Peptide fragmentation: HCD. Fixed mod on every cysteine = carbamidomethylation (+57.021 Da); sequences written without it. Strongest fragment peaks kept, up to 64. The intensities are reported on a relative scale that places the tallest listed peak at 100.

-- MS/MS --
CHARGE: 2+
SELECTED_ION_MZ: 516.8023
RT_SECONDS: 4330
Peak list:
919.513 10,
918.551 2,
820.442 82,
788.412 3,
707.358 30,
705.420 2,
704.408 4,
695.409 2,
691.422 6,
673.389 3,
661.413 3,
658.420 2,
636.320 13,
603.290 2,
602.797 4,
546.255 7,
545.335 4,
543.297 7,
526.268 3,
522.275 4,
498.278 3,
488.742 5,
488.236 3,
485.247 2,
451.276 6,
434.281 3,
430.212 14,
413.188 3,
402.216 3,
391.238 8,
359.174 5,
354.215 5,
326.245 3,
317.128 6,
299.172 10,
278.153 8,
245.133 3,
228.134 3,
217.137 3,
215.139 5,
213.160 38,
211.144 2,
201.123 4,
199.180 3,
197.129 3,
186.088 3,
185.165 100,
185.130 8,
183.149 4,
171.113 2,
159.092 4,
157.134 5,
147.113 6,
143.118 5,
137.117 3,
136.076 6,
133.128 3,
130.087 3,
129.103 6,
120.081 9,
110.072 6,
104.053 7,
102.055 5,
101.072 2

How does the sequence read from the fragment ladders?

The precursor sits at m/z 516.8023 with charge 2+, so the neutral mass is 1031.590 Da.

From a start of water plus a proton (19.018), the y ions read from the C-terminal end:
y1 147.113: +128.095 = K
y2 278.153: +131.040 = M
y3 391.238: +113.085 = L/I
y4 522.275: +131.037 = M
y5 636.320: +114.045 = N
y6 707.358: +71.038 = A
y7 820.442: +113.084 = L/I
y8 919.513: +99.071 = V
Intact peptide (MH+) less the final y ion: 113.08 = L/I

b series, reading in from the N-terminus, initial value a proton (1.007):
b2 213.160: +212.153 = maybe L/I + V; order not shown
b3 326.245: +113.085 = L/I

Record: peptide LVLANMLMK, matched; mass 1031.587 Da, calculated. The masses do not tell L from I, so that choice is not read from the ladders.

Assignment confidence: secure
Peak assignments:
104.053 → imm(M)
129.103 → y1-H2O
130.087 → y1-NH3
147.113 → y1
157.134 → int. LA-CO
185.130 → int. LA
185.165 → a2
186.088 → int. AN
213.160 → b2
217.137 → int. ML-CO
245.133 → int. ML
278.153 → y2
299.172 → int. LAN
317.128 → int. ANM
326.245 → b3
359.174 → int. NML
391.238 → y3
430.212 → int. LANM
522.275 → y4
636.320 → y5
707.358 → y6
820.442 → y7
919.513 → y8